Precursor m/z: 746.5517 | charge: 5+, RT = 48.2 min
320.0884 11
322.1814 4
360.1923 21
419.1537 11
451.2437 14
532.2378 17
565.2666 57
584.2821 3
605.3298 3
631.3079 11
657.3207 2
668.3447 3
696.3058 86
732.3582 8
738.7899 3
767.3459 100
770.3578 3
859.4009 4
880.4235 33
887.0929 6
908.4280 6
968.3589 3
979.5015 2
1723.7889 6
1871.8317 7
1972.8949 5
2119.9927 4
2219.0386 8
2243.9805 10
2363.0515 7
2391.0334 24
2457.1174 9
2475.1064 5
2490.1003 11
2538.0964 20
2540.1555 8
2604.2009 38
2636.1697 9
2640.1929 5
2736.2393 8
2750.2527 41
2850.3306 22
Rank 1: IVM[Oxidation]GDVTPASDLHHPFHLHGYDFFVIAMDQFR
Estimated confidence: strong, 90%
PTMs: oxidation on M3
Calculated monoisotopic mass: 3727.7704 Da
Error: -12.9 ppm
Source protein: Laccase BP76 (A0A0S3AND7)
Residues: 530-561
Neutral mass: 3727.722 Da
Fragment assignments:
internal-M[Oxidation]GD	320.0884
y2	322.1814
b3	360.1923
internal-VM[Oxidation]GD	419.1537
b5	532.2378
y4	565.2666
b6	631.3079
y5	696.3058
b7	732.3582
y6	767.3459
y7	880.4235
y8	979.5015
b24	2750.2527

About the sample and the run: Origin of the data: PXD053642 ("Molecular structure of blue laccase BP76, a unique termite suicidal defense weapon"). The material is from Neocapritermes taracua. Experimental condition: material: purified blue laccase BP76 protein; extract: LysC and trypsin digest. The proteins underwent trypsin digestion. Instrument of acquisition: timsTOF SCP.